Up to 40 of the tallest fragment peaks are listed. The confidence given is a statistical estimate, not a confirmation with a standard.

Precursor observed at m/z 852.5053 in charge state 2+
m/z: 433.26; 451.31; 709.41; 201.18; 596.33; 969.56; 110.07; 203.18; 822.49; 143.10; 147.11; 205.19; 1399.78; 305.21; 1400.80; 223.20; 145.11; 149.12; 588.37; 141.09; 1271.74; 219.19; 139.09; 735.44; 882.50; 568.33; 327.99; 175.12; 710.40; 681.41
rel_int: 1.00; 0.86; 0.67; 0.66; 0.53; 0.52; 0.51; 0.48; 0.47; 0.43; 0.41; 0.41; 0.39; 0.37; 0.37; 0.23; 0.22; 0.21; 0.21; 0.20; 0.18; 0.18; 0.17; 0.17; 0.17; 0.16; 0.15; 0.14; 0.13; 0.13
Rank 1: [iTRAQ8plex]-QYLLFFHK[iTRAQ8plex] - 99%
Mods: an iTRAQ 8-plex tag on the N-terminus and an iTRAQ 8-plex tag on K8
Chemical formula: C70[13C]14H126N18[15N]2O17
Theoretical neutral mass: 1703.0020 Da
Precursor mass error: -3.5 ppm
Explained intensity: 55%
Bond coverage: 7 of 7
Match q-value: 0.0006
Peak identities: 110.07 imm H; 305.21 tag ion; 433.26 b1; 451.31 y1; 568.33 a2; 588.37 y2; 596.33 b2; 681.41 a3; 709.41 b3; 735.44 y3; 822.49 b4; 882.50 y4; 969.56 b5; 1271.74 y7

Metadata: Protease used: trypsin. Analysis was carried out on Q Exactive.